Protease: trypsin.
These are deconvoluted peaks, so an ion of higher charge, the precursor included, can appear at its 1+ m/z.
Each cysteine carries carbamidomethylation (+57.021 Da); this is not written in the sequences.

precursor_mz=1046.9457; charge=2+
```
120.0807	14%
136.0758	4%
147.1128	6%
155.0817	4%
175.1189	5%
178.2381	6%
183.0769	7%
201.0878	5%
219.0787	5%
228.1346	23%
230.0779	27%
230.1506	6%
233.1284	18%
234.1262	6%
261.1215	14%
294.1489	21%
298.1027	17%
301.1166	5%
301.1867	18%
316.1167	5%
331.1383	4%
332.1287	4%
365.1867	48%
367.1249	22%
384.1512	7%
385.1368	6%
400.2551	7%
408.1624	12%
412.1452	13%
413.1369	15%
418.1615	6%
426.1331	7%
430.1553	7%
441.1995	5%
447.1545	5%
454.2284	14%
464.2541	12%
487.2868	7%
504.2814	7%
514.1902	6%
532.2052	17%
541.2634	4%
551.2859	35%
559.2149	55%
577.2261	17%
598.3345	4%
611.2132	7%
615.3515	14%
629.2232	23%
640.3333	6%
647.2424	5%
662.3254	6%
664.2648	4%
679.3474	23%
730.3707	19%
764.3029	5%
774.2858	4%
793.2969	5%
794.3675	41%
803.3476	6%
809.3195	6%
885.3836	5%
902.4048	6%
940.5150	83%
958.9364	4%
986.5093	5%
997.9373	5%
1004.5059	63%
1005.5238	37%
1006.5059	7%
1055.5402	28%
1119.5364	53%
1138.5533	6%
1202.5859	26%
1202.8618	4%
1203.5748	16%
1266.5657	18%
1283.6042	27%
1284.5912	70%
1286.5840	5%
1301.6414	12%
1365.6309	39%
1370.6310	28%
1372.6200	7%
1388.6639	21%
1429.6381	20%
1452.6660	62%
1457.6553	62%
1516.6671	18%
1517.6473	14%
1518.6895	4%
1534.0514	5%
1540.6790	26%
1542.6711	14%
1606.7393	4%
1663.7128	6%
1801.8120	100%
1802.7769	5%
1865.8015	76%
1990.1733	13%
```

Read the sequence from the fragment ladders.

The neutral mass calculated from the precursor m/z 1046.9457 and charge 2+ is 2091.877 Da.

y ladder, starting at 19.018 for water plus a proton, read from the C-terminus:
y1 147.1128: +128.0950 = K
y2 294.1489: +147.0361 = M(+15.99)
y3 365.1867: +71.0378 = A
y4 464.2541: +99.0674 = V
y5 551.2859: +87.0318 = S
y6 679.3474: +128.0615 = Q
y7 794.3675: +115.0201 = D
y9 1004.5059: +210.1384 = a mass that would fit L/I + P
y10 1119.5364: +115.0305 = D
y11 1266.5657: +147.0293 = M(+15.99)
y12 1429.6381: +163.0724 = Y
y13 1516.6671: +87.0290 = S
Mass difference, last y ion to MH+: 576.22 = an unread stretch

In the b series, reading runs from the N-terminus and begins at a proton (1.007):
b2 201.0878: +200.0805 = a mass that would fit A + E
b3 316.1167: +115.0289 = D
b4 430.1553: +114.0386 = N
b5 577.2261: +147.0708 = F
b6 664.2648: +87.0387 = S

Combined: <gap 200.0805>DNFSYM[Oxidation]D<gap 210.1384>DQSVAM[Oxidation]K. These steps give only the mass of each gap.

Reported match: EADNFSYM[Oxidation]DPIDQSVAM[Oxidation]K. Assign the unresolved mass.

- EA: calculated 200.080, observed 200.0805
- PI: calculated 210.137, observed 210.1384
Peptide mass: 2091.877 Da (calculated).

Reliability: 99%
Marked peaks: 120.0807 [imm F]; 136.0758 [imm Y]; 147.1128 [y1]; 183.0769 [b2-H2O]; 201.0878 [b2]; 230.1506 [y2-CH4SO]; 294.1489 [y2]; 298.1027 [b3-H2O]; 301.1166 [internal ADN]; 301.1867 [y3-CH4SO]; 316.1167 [b3]; 365.1867 [y3]; 400.2551 [y4-CH4SO]; 412.1452 [b4-H2O]; 413.1369 [b4-NH3]; 426.1331 [internal YM[Oxidation]D]; 430.1553 [b4]; 441.1995 [internal DPID]; 454.2284 [internal PIDQ]; 464.2541 [y4]; 487.2868 [y5-CH4SO]; 541.2634 [internal PIDQS]; 551.2859 [y5]; 559.2149 [b5-H2O]; 577.2261 [b5]; 640.3333 [internal PIDQSV]; 647.2424 [b6-NH3]; 662.3254 [y6-NH3]; 664.2648 [b6]; 679.3474 [y6]; 730.3707 [y7-CH4SO]; 794.3675 [y7]; 809.3195 [b7-H2O]; 940.5150 [y9-CH4SO]; 986.5093 [y9-H2O]; 1004.5059 [y9]; 1055.5402 [y10-CH4SO]; 1119.5364 [y10]; 1266.5657 [y11]; 1365.6309 [y12-CH4SO]; 1429.6381 [y12]; 1452.6660 [y13-CH4SO]; 1516.6671 [y13]; 1663.7128 [y14]